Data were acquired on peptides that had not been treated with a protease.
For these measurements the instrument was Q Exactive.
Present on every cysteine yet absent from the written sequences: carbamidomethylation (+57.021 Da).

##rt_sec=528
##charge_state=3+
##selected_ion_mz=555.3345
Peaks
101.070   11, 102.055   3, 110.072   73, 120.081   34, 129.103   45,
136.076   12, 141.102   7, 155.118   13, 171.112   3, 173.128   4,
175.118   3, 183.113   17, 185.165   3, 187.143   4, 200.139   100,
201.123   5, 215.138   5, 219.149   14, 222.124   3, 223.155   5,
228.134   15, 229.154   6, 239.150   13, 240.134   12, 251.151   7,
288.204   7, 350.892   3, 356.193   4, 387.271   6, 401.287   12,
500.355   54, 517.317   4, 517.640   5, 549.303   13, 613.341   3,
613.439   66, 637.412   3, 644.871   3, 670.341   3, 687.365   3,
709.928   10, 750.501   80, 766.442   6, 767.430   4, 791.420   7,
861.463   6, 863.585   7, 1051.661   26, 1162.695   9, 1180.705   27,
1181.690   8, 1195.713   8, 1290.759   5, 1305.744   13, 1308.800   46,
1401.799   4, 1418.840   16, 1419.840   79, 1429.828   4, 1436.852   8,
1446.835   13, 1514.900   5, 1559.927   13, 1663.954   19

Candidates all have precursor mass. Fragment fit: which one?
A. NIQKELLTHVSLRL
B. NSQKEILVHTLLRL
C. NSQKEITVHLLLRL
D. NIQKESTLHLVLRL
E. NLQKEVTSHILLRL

Which one? D, NIQKESTLHLVLRL. Totals of matched b and y ions: 9 for A, 2 for B, 3 for C, 12 for D and 9 for E.

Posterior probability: 99%
Fragment matches: {"y2": 288.20, "y3": 401.29, "y4": 500.36, "y5": 613.44, "y6": 750.50, "y7": 863.59, "y9": 1051.66, "y10": 1180.71, "y11": 1308.80, "y12": 1436.85, "y13+++": 517.32, "b2": 228.13, "b3": 356.19, "y10-H2O": 1162.70, "y12-H2O": 1418.84, "y12-NH3": 1419.84, "y12-H2O++": 709.93, "a2": 200.14, "TL-CO internal": 187.14, "TL internal": 215.14, "LH-CO internal": 223.16, "LH internal": 251.15, "imm(Q)": 101.07, "imm(E)": 102.06, "imm(H)": 110.07}